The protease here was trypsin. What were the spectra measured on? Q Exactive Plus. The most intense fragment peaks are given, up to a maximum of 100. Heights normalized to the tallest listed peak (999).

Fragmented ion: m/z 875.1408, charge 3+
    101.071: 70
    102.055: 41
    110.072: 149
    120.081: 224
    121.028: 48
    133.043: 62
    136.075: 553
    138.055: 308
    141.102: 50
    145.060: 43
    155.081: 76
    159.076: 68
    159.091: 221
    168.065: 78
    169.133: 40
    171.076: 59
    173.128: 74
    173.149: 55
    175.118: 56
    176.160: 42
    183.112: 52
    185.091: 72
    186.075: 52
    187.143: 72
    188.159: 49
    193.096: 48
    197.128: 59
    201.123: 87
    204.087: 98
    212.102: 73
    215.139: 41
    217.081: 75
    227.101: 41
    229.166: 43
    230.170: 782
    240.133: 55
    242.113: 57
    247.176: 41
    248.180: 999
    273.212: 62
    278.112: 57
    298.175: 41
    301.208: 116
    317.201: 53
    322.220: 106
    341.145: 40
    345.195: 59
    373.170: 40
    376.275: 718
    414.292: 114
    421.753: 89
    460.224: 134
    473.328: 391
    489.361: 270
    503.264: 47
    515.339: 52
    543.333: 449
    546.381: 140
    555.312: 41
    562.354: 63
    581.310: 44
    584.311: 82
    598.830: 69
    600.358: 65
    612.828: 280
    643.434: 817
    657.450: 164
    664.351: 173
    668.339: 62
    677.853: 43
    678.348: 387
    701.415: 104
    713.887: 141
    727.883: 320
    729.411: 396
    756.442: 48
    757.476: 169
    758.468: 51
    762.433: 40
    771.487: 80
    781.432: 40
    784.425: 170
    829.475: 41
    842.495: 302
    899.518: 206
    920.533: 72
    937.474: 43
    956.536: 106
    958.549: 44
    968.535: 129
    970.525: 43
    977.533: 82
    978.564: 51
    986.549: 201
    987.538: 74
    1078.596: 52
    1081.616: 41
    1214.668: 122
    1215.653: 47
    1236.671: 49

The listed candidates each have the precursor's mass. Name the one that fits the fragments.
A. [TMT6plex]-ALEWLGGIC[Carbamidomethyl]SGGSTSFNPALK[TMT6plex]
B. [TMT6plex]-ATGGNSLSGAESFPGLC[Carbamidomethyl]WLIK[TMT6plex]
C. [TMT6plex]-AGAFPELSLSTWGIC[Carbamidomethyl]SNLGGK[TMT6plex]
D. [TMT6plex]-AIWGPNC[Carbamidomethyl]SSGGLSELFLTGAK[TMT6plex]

[TMT6plex]-ALEWLGGIC[Carbamidomethyl]SGGSTSFNPALK[TMT6plex] (A).

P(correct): 99%
Labelled peaks: 376.28 y1 | 489.36 y2 | 657.45 y4 | 771.49 y5 | 301.21 b1 | 414.29 b2 | 543.33 b3 | 729.41 b4 | 842.50 b5 | 899.52 b6 | 956.54 b7 | 273.21 a1 | 515.34 a3 | 701.42 a4 | 102.06 immonium E | 120.08 immonium F | 133.04 immonium C(cam) | 159.09 immonium W | 230.17 whole tag